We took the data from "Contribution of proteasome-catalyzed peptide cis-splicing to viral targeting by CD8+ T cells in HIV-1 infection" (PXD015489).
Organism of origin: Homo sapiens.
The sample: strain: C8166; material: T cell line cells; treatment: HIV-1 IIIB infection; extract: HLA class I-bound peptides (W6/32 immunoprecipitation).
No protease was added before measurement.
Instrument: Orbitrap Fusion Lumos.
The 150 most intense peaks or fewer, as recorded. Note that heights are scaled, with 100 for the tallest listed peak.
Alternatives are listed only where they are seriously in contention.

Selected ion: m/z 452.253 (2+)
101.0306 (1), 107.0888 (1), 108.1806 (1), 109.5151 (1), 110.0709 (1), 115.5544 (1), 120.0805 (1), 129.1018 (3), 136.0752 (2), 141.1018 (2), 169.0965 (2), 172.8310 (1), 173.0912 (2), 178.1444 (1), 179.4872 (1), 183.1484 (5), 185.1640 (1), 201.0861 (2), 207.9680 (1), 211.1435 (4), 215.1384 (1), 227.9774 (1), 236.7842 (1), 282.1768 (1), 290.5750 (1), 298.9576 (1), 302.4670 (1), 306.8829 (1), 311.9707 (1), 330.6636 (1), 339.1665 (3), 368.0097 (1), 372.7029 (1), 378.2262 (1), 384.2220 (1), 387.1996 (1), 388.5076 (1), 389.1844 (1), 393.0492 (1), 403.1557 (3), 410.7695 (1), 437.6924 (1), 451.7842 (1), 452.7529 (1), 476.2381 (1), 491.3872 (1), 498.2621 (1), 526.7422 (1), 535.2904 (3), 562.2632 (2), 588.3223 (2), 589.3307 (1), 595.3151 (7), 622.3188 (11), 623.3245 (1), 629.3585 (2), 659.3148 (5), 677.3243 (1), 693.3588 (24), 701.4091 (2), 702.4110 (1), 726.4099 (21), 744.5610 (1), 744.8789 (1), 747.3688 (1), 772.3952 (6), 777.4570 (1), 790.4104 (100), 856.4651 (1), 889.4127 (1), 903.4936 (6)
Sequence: LPASKQM[Oxidation]L
Confidence: very high
Modified residues: oxidation on M7 | Molecular formula: C39H70N10O12S | Explained intensity: 75% | Cleavages seen: 5 of 7 | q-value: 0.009 | Species: Homo sapiens | Residues the ladder does not order: K5-M7
Ions assigned:
535.2904: y4
622.3188: y5
693.3588: y6
790.4104: y7
211.1435: b2
282.1768: b3
772.3952: b7
215.1384: y2-CH4SO
389.1844: y3-H2O
629.3585: y6-CH4SO
726.4099: y7-CH4SO
387.1996: y7-NH3^2
183.1484: a2
903.4936: prec
141.1018: PA-CO internal
169.0965: PA internal
384.2220: PASK internal
659.3148: PASKQM[Oxidation] internal
623.3245: y5 M+1